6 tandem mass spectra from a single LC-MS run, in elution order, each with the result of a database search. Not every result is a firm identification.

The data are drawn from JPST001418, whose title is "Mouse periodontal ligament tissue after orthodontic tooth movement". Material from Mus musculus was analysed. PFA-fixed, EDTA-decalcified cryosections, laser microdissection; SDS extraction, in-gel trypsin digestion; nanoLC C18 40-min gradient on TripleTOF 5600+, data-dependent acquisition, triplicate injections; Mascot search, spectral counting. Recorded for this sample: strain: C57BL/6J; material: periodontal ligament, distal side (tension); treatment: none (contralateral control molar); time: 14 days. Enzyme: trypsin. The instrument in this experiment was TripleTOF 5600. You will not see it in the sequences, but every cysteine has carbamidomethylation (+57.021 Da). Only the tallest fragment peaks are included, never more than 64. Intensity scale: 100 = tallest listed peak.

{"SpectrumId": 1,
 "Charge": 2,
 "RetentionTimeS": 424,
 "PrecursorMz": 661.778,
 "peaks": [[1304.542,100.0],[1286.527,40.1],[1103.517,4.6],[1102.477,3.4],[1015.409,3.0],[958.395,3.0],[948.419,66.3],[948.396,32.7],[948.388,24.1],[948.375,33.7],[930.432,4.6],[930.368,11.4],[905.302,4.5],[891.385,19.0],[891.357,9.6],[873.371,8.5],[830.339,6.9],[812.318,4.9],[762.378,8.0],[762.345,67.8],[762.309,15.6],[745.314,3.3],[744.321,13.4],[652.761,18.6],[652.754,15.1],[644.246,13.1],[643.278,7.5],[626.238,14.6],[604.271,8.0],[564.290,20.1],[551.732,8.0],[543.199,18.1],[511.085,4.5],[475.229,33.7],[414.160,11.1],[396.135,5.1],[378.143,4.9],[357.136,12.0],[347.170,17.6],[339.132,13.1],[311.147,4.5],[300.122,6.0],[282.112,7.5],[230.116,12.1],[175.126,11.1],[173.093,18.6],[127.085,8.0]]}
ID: none found

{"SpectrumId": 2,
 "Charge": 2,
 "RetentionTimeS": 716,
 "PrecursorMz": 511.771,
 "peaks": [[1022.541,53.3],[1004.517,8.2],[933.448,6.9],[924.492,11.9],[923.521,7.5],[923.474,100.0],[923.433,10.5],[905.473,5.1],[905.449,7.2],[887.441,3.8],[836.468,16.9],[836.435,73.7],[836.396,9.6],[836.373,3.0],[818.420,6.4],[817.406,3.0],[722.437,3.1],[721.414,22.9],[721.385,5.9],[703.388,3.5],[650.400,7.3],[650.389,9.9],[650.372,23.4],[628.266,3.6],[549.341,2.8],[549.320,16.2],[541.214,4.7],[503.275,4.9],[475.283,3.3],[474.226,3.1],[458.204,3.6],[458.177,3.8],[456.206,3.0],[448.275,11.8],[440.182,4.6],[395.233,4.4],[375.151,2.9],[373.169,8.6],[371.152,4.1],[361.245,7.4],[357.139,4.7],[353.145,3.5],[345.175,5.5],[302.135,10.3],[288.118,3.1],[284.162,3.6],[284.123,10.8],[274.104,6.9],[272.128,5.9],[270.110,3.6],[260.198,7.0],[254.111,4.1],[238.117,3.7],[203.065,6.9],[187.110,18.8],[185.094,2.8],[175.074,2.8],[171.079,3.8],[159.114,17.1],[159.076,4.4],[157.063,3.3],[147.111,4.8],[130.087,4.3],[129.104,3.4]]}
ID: VSDATTSTLK [0.99]
Formula: C42H75N11O18 | Theoretical neutral mass: 1021.5292 Da | Bonds covered: 9 of 9 | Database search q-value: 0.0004
Ion assignments: 129.10 y1-H2O; 130.09 y1-NH3; 147.11 y1; 159.11 a2; 187.11 b2; 203.07 internal SD; 260.20 y2; 270.11 internal DAT-H2O; 274.10 internal SDA; 284.12 b3-H2O; 288.12 internal DAT; 302.14 b3; 345.18 a4; 361.25 y3; 373.17 b4; 375.15 internal SDAT; 448.28 y4; 456.21 b5-H2O; 474.23 b5; 549.32 y5; 650.37 y6; 703.39 y7-H2O; 721.41 y7; 818.42 y8-H2O; 836.44 y8; 905.45 y9-H2O; 923.47 y9; 1022.54 prec

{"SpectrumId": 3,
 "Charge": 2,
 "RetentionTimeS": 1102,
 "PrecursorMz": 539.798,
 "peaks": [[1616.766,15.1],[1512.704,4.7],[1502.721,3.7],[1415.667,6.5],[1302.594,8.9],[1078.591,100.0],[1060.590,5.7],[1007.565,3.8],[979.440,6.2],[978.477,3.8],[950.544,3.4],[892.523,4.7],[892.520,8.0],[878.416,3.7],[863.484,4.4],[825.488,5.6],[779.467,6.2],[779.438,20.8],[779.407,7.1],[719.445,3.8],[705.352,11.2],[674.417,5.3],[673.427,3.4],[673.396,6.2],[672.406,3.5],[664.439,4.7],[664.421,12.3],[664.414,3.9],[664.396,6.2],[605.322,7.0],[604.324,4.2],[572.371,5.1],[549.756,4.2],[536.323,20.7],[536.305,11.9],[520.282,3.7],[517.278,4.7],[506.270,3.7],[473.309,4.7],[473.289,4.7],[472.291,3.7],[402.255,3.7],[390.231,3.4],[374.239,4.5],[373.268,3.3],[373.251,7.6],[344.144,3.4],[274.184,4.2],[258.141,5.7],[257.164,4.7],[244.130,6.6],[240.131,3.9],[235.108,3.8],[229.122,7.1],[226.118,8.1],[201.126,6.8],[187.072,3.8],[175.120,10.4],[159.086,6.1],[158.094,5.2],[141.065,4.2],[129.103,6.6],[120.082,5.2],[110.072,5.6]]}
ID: ADIDKYVVR [0.99]
Formula: C48H79N13O15 | Theoretical neutral mass: 1077.5819 Da | Bonds covered: 8 of 8 | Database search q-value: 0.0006
Ion assignments: 158.09 y1-NH3; 175.12 y1; 187.07 b2; 257.16 y2-NH3; 274.18 y2; 373.25 y3; 390.23 y6^2+; 536.32 y4; 664.41 y5; 779.44 y6; 892.52 y7; 1007.57 y8; 1078.59 prec

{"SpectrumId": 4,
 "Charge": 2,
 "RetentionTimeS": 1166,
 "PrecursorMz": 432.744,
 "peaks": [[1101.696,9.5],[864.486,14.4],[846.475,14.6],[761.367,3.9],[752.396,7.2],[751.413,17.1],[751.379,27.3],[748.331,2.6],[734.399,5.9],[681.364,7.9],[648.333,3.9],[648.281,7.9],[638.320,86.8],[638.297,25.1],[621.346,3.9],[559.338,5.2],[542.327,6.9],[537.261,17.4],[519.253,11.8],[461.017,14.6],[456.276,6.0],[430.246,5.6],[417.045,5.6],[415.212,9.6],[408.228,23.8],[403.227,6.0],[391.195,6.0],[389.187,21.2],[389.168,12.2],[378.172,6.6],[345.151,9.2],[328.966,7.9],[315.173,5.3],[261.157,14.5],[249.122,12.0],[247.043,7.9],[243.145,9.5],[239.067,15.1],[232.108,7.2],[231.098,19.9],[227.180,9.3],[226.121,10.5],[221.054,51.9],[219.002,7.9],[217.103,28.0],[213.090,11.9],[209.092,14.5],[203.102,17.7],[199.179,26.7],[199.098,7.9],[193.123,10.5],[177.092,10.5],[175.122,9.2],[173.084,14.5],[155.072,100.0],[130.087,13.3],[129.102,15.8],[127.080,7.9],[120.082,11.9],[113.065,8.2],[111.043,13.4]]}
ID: unassigned

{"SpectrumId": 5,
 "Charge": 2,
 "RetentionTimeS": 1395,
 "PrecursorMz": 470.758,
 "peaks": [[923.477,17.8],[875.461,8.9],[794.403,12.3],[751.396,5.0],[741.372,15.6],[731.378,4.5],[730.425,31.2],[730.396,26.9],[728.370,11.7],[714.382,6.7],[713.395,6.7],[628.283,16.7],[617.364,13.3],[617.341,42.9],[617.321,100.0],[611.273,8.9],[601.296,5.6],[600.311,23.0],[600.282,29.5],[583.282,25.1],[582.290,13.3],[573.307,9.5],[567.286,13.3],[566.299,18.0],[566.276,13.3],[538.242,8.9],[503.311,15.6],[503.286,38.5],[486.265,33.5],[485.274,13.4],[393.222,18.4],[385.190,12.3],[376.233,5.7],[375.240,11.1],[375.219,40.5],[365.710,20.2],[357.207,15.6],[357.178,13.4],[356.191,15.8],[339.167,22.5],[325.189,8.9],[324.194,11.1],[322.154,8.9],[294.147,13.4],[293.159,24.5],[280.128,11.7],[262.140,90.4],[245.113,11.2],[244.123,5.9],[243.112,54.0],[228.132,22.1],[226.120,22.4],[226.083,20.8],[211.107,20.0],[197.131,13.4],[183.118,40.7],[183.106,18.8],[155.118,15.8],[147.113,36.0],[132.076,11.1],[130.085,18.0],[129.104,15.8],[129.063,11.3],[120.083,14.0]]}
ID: (-17.03)-QVLNQIDK [0.99]
Formula: C41H69N11O14 | Theoretical neutral mass: 939.5025 Da | Bonds covered: 6 of 7 | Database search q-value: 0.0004
Ion assignments: 129.10 y1-H2O; 130.09 y1-NH3; 147.11 y1; 211.11 b2; 245.11 y2-NH3; 262.14 y2; 324.19 b3; 356.19 internal LNQ; 357.18 internal QID; 357.21 y3-H2O; 365.71 y6^2+; 375.22 y3; 485.27 y4-H2O; 486.27 y4-NH3; 503.29 y4; 566.30 b5; 617.32 y5; 713.40 y6-NH3; 730.40 y6; 794.40 b7

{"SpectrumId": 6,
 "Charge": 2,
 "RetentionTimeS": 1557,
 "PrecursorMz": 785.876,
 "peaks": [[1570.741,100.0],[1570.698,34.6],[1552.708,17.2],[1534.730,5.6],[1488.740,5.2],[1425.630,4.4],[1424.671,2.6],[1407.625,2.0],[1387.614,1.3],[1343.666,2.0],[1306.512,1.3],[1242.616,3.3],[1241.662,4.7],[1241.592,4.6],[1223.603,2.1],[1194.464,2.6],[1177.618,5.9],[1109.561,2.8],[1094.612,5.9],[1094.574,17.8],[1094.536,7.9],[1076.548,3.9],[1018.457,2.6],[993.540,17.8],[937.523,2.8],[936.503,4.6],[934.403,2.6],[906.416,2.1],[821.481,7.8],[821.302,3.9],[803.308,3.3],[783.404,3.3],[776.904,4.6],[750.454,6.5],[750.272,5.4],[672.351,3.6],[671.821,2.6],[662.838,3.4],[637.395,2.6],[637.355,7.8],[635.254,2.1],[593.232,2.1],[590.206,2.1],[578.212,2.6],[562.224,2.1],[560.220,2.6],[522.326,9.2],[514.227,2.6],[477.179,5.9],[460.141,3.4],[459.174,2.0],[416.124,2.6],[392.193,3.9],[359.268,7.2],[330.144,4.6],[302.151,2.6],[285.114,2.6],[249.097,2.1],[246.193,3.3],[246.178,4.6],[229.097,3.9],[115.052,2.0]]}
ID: GGNTM(+15.99)TGDAIDYLVK [0.99]
Formula: C66H107N17O25S | Theoretical neutral mass: 1569.7345 Da | Bonds covered: 13 of 14 | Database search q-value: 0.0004
Ion assignments: 115.05 b2; 229.10 b3; 246.18 y2; 330.14 b4; 359.27 y3; 459.17 b5-H2O; 460.14 b5-NH3; 477.18 b5; 514.23 b6-CH4SO; 522.33 y4; 560.22 b6-H2O; 635.25 b7; 637.36 y5; 662.84 y12-H2O^2+; 671.82 y12^2+; 750.27 b8; 750.45 y6; 803.31 b9-H2O; 821.30 b9; 821.48 y7; 934.40 b10; 936.50 y8; 993.54 y9; 1076.55 y10-H2O; 1094.57 y10; 1177.62 y11-CH4SO; 1194.46 b12-H2O; 1223.60 y11-H2O; 1241.59 y11; 1407.63 b14-NH3; 1424.67 b14; 1570.74 prec